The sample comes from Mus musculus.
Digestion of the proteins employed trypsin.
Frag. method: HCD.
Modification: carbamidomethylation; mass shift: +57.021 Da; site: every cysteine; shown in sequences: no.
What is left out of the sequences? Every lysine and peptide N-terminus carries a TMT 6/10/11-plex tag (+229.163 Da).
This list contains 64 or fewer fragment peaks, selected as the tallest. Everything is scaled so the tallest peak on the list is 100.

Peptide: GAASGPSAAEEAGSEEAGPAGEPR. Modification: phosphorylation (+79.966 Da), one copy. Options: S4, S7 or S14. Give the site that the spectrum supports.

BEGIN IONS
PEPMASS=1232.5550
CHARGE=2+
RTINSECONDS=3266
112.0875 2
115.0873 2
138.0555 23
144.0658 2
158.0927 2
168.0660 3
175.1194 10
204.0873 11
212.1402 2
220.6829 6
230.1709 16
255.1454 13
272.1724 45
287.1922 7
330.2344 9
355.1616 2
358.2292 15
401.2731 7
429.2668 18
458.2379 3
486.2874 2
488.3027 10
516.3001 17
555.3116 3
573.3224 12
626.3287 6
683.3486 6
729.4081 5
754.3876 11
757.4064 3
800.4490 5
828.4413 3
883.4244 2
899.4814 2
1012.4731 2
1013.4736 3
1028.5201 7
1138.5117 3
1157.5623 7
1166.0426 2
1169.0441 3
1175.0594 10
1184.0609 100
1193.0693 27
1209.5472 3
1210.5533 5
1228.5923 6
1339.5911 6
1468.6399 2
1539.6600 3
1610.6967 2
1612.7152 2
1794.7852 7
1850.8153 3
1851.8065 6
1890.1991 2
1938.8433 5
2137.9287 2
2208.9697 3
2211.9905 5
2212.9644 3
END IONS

The site turns out to be S14: GAASGPSAAEEAGS[Phospho]EEAGPAGEPR. Checked against b10 at 1028.5201, b11 at 1157.5623 and b12 at 1228.5923: S14 fits, no fit for S7. There is a fit between b4 at 516.3001, b5 at 573.3224 and b11 at 1157.5623 and S14, and none between b4 at 516.3001, b5 at 573.3224 and b11 at 1157.5623 and S4.

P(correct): 99%
Ion assignments: {"112.0875": "immonium R-NH3", "158.0927": "y1-NH3", "175.1194": "y1", "230.1709": "whole tag", "255.1454": "y2-NH3", "272.1724": "y2", "287.1922": "b1", "330.2344": "a2", "355.1616": "EAGP internal", "358.2292": "b2", "401.2731": "a3", "429.2668": "b3", "458.2379": "y4", "488.3027": "a4", "516.3001": "b4", "555.3116": "b5-H2O", "573.3224": "b5", "626.3287": "y6", "683.3486": "y7", "729.4081": "a7", "754.3876": "y8", "757.4064": "b7", "800.4490": "a8", "828.4413": "b8", "883.4244": "y9", "899.4814": "b9", "1012.4731": "y10", "1013.4736": "y10 isotope", "1028.5201": "b10", "1138.5117": "y12-H3PO4", "1157.5623": "b11", "1209.5472": "y13-H3PO4", "1210.5533": "y13-H3PO4 isotope", "1228.5923": "b12", "1612.7152": "b16-H3PO4", "1850.8153": "y20-H3PO4"}